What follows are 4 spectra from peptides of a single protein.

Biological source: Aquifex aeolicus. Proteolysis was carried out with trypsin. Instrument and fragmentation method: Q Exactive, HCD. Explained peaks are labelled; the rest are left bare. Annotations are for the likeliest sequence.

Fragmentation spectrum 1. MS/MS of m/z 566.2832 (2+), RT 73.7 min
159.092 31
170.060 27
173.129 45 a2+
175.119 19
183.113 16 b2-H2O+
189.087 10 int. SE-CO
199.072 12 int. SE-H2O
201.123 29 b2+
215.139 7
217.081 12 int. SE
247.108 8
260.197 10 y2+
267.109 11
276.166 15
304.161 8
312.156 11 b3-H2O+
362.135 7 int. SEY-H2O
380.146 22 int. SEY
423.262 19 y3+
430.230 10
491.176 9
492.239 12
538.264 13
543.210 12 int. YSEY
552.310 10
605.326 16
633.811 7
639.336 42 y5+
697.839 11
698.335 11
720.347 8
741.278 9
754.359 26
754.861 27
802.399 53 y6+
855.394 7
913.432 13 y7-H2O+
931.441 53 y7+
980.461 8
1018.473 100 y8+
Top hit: LSEYSEYIK (99%)

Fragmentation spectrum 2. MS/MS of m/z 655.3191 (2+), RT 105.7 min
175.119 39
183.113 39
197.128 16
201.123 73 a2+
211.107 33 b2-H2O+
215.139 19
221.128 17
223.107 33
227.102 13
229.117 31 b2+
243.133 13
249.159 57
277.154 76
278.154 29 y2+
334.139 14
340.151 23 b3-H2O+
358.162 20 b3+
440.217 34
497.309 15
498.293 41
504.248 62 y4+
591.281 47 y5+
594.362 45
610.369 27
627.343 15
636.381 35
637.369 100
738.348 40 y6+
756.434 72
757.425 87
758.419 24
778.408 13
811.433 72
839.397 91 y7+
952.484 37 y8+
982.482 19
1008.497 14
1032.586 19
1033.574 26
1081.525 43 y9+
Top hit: EVELTFSPEMK (99%)

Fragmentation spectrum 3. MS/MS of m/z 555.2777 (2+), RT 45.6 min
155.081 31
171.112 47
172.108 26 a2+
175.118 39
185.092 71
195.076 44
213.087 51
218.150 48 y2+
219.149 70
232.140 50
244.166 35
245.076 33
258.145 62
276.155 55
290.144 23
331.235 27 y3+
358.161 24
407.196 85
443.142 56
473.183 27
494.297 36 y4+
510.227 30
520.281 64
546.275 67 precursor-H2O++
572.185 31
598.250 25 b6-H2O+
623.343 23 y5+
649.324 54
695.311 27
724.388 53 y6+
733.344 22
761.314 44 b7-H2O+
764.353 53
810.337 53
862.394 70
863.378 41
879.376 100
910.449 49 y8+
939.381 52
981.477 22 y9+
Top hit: QAADTEYLAK (99%)

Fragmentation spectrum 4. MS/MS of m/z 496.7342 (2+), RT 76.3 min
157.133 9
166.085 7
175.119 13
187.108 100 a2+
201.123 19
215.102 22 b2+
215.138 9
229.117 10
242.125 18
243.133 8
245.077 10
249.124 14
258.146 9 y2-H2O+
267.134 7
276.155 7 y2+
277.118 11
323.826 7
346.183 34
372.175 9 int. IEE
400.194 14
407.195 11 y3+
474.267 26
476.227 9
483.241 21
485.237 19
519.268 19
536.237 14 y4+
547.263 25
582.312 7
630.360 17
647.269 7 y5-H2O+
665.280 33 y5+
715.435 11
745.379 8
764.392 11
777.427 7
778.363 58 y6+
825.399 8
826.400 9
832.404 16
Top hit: DVIEEMEK (99%)

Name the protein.
Glycerol kinase (glpK, O66746).

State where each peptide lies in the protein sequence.
LSEYSEYIK (111-119), QAADTEYLAK (317-326), DVIEEMEK (382-389), EVELTFSPEMK (458-468).

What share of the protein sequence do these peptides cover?
The sequence coverage is 38 of 492 residues, equal to 8%.